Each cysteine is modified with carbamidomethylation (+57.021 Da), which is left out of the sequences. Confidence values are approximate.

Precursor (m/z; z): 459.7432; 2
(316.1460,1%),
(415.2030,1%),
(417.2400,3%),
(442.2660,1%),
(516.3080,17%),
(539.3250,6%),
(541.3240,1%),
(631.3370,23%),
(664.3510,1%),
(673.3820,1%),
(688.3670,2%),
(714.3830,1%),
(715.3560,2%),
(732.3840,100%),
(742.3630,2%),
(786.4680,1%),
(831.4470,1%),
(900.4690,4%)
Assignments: 417.2400 y3+; 516.3080 y4+; 631.3370 y5+; 732.3840 y6+; 831.4470 y7+; 715.3560 y6-NH3+; 316.1460 internal VTD
Putative IDs:
  SVTDVEIR (prob. 0.99)
Mass error: -10.8 ppm
Cleavages seen: 5 of 7
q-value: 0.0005
Protein's organism: Periconia digitata
Measured neutral mass: 917.472 Da

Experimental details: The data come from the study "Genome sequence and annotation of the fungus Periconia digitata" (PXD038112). The sample under study is from Periconia digitata. The sample: strain: Y3 (CNCM I-4278); material: mycelium. Protease: trypsin. Mass spectrometer used: timsTOF Pro.